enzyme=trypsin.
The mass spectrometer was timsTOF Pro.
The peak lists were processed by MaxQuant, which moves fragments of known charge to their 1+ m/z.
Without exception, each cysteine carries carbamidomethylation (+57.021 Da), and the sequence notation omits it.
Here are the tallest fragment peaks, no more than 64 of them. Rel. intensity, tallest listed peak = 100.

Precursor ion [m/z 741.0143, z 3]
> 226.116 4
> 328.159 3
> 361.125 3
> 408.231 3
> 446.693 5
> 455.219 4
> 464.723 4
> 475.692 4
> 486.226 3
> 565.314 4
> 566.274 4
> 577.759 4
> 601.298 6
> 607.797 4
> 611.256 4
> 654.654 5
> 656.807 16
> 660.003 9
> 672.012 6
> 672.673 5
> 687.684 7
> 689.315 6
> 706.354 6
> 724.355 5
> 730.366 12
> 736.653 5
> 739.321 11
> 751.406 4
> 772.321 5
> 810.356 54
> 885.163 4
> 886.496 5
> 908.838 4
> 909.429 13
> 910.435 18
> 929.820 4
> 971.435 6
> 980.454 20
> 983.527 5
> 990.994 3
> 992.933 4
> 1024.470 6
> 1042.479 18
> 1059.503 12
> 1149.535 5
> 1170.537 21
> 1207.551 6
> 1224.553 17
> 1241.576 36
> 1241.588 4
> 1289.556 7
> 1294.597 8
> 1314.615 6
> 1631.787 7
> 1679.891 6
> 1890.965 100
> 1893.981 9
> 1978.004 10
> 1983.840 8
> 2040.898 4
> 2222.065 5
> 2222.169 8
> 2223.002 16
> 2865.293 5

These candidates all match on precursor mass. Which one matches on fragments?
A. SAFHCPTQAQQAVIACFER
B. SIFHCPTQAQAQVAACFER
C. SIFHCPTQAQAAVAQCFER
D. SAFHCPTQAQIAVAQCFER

The answer is C. Matched fragment ions of the b and y series: 2 for A, 8 for B, 14 for C and 10 for D.

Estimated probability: 99%
Fragment ions: 226.116 (y3++); 611.256 (y4); 739.321 (y5); 810.356 (y6); 909.429 (y7); 455.219 (y7++); 980.454 (y8); 971.435 (b8); 486.226 (b8++); 1042.479 (b9); 1170.537 (b10); 1241.576 (b11); 656.807 (b12++); 706.354 (b13++); 1024.470 (b9-H2O); 1224.553 (b11-NH3); 1294.597 (b12-H2O); 328.159 (internal-QAQ)